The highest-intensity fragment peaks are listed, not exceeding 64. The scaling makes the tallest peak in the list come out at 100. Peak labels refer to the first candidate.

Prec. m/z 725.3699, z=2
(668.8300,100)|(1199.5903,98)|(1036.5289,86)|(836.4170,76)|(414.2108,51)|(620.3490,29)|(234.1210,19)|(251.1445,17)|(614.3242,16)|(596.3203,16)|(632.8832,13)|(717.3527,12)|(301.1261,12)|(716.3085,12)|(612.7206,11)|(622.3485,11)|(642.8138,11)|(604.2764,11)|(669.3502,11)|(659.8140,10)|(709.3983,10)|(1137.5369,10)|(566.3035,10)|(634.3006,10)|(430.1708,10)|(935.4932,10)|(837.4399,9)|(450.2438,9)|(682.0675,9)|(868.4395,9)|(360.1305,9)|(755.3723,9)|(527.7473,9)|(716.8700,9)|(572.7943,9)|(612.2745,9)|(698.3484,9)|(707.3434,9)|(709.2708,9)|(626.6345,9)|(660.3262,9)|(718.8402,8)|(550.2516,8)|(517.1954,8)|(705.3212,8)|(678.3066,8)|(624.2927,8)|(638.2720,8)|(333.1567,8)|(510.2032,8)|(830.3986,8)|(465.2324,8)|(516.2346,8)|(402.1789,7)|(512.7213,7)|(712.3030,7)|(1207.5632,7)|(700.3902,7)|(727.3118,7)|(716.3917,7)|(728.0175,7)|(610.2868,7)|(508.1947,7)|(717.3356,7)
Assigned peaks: y3 at 450.2438; y5 at 620.3490; y7 at 836.4170; y8 at 935.4932; y9 at 1036.5289; y10 at 1199.5903; y11++ at 668.8300; b2 at 251.1445; b3 at 414.2108; b5 at 614.3242; b7 at 830.3986; y11-H2O++ at 659.8140; y11-NH3++ at 660.3262; b5-H2O at 596.3203; parent-NH3++ at 716.8700; int. HY at 301.1261; int. YTVT at 465.2324
Peptide call: IHYTVTN[Deamidated]GLFQR
Confidence: 0.90
Runners-up: none close
Molecular formula: C66H100N18O19 | Monoisotopic mass: 1448.7412 Da | Precursor mass error: -11.0 ppm | Cleavages seen: 7 of 11 | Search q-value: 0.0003 | Order taken from the database: T6-N7, G8-L9, F10-R12

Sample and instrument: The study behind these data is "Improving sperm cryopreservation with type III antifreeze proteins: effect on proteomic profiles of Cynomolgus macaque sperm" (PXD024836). Conditions of this sample: organism: Macaca fascicularis; material: sperm. Enzyme: trypsin. Instrument used: timsTOF Pro.